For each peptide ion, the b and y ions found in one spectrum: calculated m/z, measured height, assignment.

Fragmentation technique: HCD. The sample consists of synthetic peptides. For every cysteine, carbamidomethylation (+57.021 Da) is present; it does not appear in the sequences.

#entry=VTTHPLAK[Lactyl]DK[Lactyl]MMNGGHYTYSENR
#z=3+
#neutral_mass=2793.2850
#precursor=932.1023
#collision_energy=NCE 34
#Peak m/z;rel. int.;Ion
175.119;46;y1
201.123;7;b2
289.162;45;y2
418.204;8;y3
439.230;40;b4
505.237;29;y4
535.239;20;y8++
592.260;7;y10++
618.335;11;b10++
649.367;8;b6
668.300;35;y5
714.802;9;y12++
720.404;11;b7
769.348;69;y6
880.380;13;y14++
920.520;9;b8
931.948;999;b16++
937.893;7;y15++
1035.547;19;b9
1037.952;7;y16++
1069.470;29;y8
1073.470;10;y17++
1126.491;19;y9
1130.012;9;y18++
1178.538;62;y19++
1183.513;51;y10
1235.663;18;b10
1297.556;64;y11
1366.703;11;b11
1428.596;44;y12
1559.637;21;y13
1759.753;11;y14
1874.780;10;y15
$$$$

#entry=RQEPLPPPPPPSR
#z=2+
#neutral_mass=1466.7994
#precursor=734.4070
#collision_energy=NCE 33
#Peak m/z;rel. int.;Ion
175.119;454;y1
285.167;106;b2
325.685;24;y6++
359.204;110;y3
361.203;455;b6++
374.211;32;y7++
409.730;370;b7++
414.210;735;b3
422.737;189;y8++
456.257;102;y4
458.256;199;b8++
506.782;102;b9++
511.262;19;b4
553.309;119;y5
555.309;32;b10++
624.346;495;b5
650.362;125;y6
721.399;106;b6
747.415;147;y7
818.452;151;b7
844.468;589;y8
915.505;169;b8
957.552;26;y9
1012.557;97;b9
1054.604;999;y10
1109.610;27;b10
1183.647;114;y11
1293.695;221;b12
1311.706;354;y12
$$$$

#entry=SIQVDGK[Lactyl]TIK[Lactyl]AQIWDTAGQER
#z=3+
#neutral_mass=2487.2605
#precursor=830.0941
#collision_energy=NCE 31
#Peak m/z;rel. int.;Ion
175.119;357;y1
201.123;288;b2
304.162;33;y2
329.182;330;b3
428.250;91;b4
432.220;11;y3
489.242;338;y4
507.777;58;b9++
538.262;33;y9++
543.277;213;b5
560.279;234;y5
600.299;43;b6
602.291;45;y10++
607.835;51;b10++
661.326;375;y6
737.868;17;y12++
776.353;525;y7
800.415;116;b7
901.463;135;b8
962.433;999;y8
973.503;18;y16++
1014.547;45;b9
1075.517;185;y9
1203.575;241;y10
1214.663;31;b10
1274.612;211;y11
1413.758;22;b12
1474.729;61;y12
1688.860;9;y14
$$$$

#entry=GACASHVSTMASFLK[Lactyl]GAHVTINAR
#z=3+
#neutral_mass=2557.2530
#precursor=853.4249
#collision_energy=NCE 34
#Peak m/z;rel. int.;Ion
129.066;33;b2
175.119;330;y1
246.156;57;y2
360.199;107;y3
405.733;160;y7++
441.251;34;y8++
469.762;79;y9++
473.283;67;y4
569.820;131;y10++
574.331;376;y5
626.362;93;y11++
673.399;363;y6
699.896;39;y12++
743.412;38;y13++
778.931;50;y14++
810.458;346;y7
881.495;148;y8
938.517;999;y9
988.025;104;y18++
1056.555;76;y19++
1138.633;485;y10
1251.717;196;y11
1398.785;91;y12
1485.817;123;y13
1556.854;51;y14
1875.974;31;y17
$$$$

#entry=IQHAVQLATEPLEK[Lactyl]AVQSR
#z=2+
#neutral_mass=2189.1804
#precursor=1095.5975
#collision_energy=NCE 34
#Peak m/z;rel. int.;Ion
175.119;391;y1
242.150;83;b2
379.209;614;b3
450.246;533;b4
549.314;359;b5
550.309;88;y9++
560.315;93;y5
677.373;331;b6
760.431;176;y6
790.457;236;b7
861.494;100;b8
975.026;108;y17++
1099.611;999;y9
1228.653;264;y10
1329.701;391;y11
1400.738;918;y12
1513.822;512;y13
1641.881;547;y14
1740.949;387;y15
1811.986;258;y16
$$$$

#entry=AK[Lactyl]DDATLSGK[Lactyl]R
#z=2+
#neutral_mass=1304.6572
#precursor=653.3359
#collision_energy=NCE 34
#Peak m/z;rel. int.;Ion
175.119;111;y1
272.160;245;b2
387.187;87;b3
432.257;105;y3
502.214;55;b4
519.289;268;y4
573.251;12;b5
632.373;219;y5
674.299;8;b6
733.420;332;y6
804.457;278;y7
919.484;317;y8
1034.511;999;y9
1234.627;7;y10
$$$$

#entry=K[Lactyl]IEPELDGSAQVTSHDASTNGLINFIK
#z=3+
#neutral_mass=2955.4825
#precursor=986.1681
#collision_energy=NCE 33
#Peak m/z;rel. int.;Ion
147.113;118;y1
204.136;41;y3++
260.197;146;y2
261.158;18;y4++
314.207;999;b2
407.265;178;y3
443.250;935;b3
449.232;6;b7++
521.308;439;y4
540.303;23;b4
634.392;195;y5
669.345;34;b5
715.375;55;y13++
747.476;40;y6
758.891;32;y14++
782.429;31;b6
804.498;106;y7
809.415;71;y15++
858.949;57;y16++
918.541;110;y8
922.979;48;y17++
958.497;70;y18++
969.458;8;b18++
1002.013;69;y19++
1019.588;109;y9
1030.524;427;y20++
1088.037;247;y21++
1105.514;34;b21++
1106.620;165;y10
1144.579;188;y22++
1162.056;12;b22++
1177.658;241;y11
1209.101;69;y23++
1218.598;7;b23++
1240.606;75;b11
1257.627;894;y24++
1292.684;235;y12
1322.148;178;y25++
1378.691;19;y26++
1429.743;176;y13
1516.775;183;y14
1617.823;307;y15
1716.891;106;y16
1844.950;46;y17
1915.987;30;y18
$$$$

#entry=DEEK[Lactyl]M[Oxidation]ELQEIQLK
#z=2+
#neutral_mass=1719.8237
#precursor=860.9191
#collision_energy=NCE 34
#Peak m/z;rel. int.;Ion
147.113;999;y1
245.077;297;b2
260.197;271;y2
388.255;403;y3
501.340;412;y4
574.235;106;b4
630.382;377;y5
758.441;402;y6
871.525;225;y7
1000.567;501;y8
1147.603;327;y9
$$$$

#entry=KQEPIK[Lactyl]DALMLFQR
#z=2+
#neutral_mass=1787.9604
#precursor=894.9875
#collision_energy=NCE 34
#Peak m/z;rel. int.;Ion
175.119;419;y1
257.161;169;b2
303.178;78;y2
386.203;335;b3
450.246;132;y3
563.330;91;y4
597.321;43;y9++
694.370;173;y5
702.389;84;y11++
807.455;84;y6
878.492;270;y7
911.483;57;b7
993.519;460;y8
1193.635;420;y9
1306.719;228;y10
1403.771;999;y11
1532.814;324;y12
1660.873;54;y13
$$$$

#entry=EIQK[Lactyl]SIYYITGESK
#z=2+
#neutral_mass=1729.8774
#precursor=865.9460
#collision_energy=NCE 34
#Peak m/z;rel. int.;Ion
147.113;698;y1
234.145;739;y2
243.134;320;b2
371.193;314;b3
420.209;413;y4
521.257;999;y5
634.341;535;y6
797.404;704;y7
960.467;701;y8
1073.551;402;y9
1160.583;846;y10
$$$$

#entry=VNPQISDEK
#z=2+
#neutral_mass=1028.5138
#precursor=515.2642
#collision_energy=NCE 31
#Peak m/z;rel. int.;Ion
147.113;405;y1
214.119;652;b2
276.155;382;y2
311.171;48;b3
391.182;34;y3
408.709;922;y7++
439.230;62;b4
478.214;132;y4
591.298;282;y5
719.357;124;y6
816.410;999;y7
930.453;120;y8
$$$$